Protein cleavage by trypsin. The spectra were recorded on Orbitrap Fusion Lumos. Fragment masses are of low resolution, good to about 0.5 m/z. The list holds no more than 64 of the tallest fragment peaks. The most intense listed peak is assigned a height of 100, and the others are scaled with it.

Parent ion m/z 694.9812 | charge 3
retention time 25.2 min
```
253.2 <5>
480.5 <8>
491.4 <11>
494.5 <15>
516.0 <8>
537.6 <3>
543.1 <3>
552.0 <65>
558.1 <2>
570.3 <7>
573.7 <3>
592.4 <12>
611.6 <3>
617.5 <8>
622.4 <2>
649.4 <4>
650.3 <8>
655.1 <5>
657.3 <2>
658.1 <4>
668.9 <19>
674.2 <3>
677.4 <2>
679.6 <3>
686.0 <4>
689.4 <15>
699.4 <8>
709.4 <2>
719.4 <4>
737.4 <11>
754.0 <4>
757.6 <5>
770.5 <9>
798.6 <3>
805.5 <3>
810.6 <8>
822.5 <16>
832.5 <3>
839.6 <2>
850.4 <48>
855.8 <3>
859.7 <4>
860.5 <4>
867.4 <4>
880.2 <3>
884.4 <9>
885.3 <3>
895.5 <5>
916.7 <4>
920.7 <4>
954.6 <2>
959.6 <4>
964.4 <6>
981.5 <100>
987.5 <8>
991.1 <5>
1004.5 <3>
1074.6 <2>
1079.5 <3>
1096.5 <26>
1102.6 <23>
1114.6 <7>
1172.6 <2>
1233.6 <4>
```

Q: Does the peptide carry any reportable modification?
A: No, nothing to report.

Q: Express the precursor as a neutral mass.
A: 2081.922 Da, from (m/z − 1.00728) × 3.

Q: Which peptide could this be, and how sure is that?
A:
1. SRNYESLHDPNAEYTMR - 99%

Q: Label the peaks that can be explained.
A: 981.5 is y_8, 552.0 is b_9(2+), 850.4 is b_7, 1096.5 is y_9, 1102.6 is b_9, 822.5 is a_7, 689.4 is precursor-H2O(3+), 494.5 is b_8(2+), 737.4 is b_6, 491.4 is y_8(2+), 884.4 is y_7, 770.5 is y_6, 650.3 is b_5, 699.4 is y_5, 987.5 is b_8, 617.5 is y_10(2+), 570.3 is y_4, 964.4 is y_8-NH3, 719.4 is b_6-H2O, 1233.6 is y_10, 1079.5 is y_9-NH3, 832.5 is b_7-H2O, 885.3 is y_7 M+1, 657.3 is b_11(2+)

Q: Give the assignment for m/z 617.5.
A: The ion observed at m/z 617.5 is y_10(2+). It represents the last 10 residues (HDPNAEYTMR), charge 2+.

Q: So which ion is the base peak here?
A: That's y_8 at m/z 981.5, in other words the last 8 residues (PNAEYTMR), charge 1+.

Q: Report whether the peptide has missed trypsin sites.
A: 1 missed: after R2.